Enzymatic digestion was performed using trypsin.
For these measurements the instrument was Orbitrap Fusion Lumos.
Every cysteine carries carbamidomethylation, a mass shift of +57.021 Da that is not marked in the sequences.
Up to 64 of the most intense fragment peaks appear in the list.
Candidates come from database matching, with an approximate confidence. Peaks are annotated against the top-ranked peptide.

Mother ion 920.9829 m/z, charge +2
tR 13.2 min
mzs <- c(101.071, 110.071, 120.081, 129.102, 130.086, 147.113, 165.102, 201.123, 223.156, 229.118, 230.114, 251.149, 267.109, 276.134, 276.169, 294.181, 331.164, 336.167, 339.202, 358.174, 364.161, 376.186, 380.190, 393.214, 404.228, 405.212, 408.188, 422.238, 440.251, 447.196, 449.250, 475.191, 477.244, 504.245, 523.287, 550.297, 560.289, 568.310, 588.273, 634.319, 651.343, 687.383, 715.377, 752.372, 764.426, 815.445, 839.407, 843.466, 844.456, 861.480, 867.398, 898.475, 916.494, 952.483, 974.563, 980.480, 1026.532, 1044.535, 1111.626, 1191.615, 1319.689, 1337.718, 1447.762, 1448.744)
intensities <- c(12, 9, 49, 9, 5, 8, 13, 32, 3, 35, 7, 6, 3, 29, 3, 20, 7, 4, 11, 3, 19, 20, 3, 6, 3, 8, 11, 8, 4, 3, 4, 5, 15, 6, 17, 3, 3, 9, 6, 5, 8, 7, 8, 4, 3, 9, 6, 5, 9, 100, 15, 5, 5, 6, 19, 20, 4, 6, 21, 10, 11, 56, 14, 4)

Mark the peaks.
y7 861.480, y11 1337.718, imm. F 120.081, b2 229.118, a2 201.123, internal FQ 276.134, y9 1111.626, b3 376.186, y2 294.181, b8 980.480, y8 974.563, internal PEH 364.161, y4 523.287, b7 867.398, internal PEHL 477.244, y12-H2O 1447.762, imm. Q 101.071, internal PLQ 339.202, internal PLQTQ 568.310, imm. H 110.071, y7-NH3 844.456, y1-H2O 129.102, y3 422.238, y3-NH3 405.212, internal PLQTQF 715.377, y5 651.343, y1 147.113, internal QT 230.114, internal PEHLPL 687.383, a8 952.483, internal HL 251.149, a7 839.407, b4 504.245, y1-NH3 130.086, y5-NH3 634.319, y7-H2O 843.466, y12-NH3 1448.744, internal PLQT 440.251, internal EH 267.109, internal EHL 380.190, y3-H2O 404.228, b3-H2O 358.174, y6 764.426, internal HL-CO 223.156, y2-H2O 276.169

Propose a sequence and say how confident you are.
DLFQPEHLPLQTQFK (prob. 99%)

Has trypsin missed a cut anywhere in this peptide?
It has none.

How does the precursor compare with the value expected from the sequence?
The error is -0.4 ppm, given a calculated m/z of 920.9832.

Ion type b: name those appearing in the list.
b2, b3, b4, b7 and b8.